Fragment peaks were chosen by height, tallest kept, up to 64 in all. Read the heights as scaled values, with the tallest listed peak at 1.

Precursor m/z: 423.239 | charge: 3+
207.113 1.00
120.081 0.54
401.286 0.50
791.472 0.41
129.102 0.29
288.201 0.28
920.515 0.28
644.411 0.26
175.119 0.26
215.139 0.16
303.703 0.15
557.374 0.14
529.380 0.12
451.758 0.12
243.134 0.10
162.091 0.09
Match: SFIEFDKLLR
Confidence in the match: confident, 99%
Modified residues: none | Formula: C60H94N14O16 | Matched intensity: 86% | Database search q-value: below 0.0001 | Protein match: CCA-adding enzyme (cca, Q8DUL8) | Location: 200-209 | Order not fixed by the main ion series: S1-I3
Ion assignments: 120.08 = Imm-F; 175.12 = y1; 207.11 = a2; 215.14 = internal-IE-CO; 243.13 = internal-IE; 288.20 = y2; 401.29 = y3; 451.76 = y7-H2O²⁺; 529.38 = y4; 644.41 = y5; 791.47 = y6; 920.52 = y7

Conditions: Source organism: Streptococcus mutans serotype C. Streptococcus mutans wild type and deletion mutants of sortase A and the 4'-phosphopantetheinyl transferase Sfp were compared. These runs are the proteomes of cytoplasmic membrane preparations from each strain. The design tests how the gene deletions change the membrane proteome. Conditions of this sample: material: cytoplasmic membrane; medium: Terleckyj defined medium; genotype: sfp deletion. Proteolysis: trypsin. For these measurements the instrument was Q Exactive HF.